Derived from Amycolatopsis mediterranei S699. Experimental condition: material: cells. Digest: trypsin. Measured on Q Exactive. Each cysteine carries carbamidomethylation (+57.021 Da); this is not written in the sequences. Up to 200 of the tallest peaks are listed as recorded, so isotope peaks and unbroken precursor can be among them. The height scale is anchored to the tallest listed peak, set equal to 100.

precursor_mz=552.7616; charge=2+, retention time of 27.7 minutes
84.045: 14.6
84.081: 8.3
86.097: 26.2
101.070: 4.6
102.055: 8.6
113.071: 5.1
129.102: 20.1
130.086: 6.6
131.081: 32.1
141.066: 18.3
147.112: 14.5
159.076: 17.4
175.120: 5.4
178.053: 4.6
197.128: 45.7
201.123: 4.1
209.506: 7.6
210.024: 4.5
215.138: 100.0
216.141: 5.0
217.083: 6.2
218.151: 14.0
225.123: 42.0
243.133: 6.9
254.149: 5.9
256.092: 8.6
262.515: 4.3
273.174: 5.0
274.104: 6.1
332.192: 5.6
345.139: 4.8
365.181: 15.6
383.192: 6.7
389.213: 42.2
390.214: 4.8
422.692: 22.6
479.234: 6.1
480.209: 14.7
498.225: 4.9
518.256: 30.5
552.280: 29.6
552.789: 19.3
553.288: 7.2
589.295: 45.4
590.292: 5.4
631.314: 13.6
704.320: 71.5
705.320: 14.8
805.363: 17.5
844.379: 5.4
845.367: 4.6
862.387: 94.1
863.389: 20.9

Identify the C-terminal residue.
Lysine, written K.

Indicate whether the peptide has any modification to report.
The answer is no.

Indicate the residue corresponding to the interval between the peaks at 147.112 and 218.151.
That is a gap of 71.039, so it matches alanine (A) (residue mass 71.037).

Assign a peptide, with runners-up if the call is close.
ELGTDAEGNAK [99%]

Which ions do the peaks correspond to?
84.045 (immonium E-H2O), 84.081 (immonium K-NH3), 86.097 (immonium L/I), 102.055 (a1), 129.102 (y1-H2O), 130.086 (y1-NH3), 131.081 (GT-CO internal), 141.066 (GT-H2O internal), 147.112 (y1), 159.076 (GT internal), 201.123 (y2-NH3), 215.138 (a2), 216.141 (a2 isotope), 217.083 (TD internal), 218.151 (y2), 225.123 (b2-H2O), 243.133 (b2), 256.092 (GTD-H2O internal), 274.104 (GTD internal), 332.192 (y3), 345.139 (GTDA internal), 383.192 (b4-H2O), 389.213 (y4), 390.214 (y4 isotope), 422.692 (y9-H2O++), 479.234 (y10-H2O++), 518.256 (y5), 589.295 (y6), 704.320 (y7), 705.320 (y7 isotope), 805.363 (y8), 844.379 (y9-H2O), 845.367 (y9-NH3), 862.387 (y9), 863.389 (y9 isotope)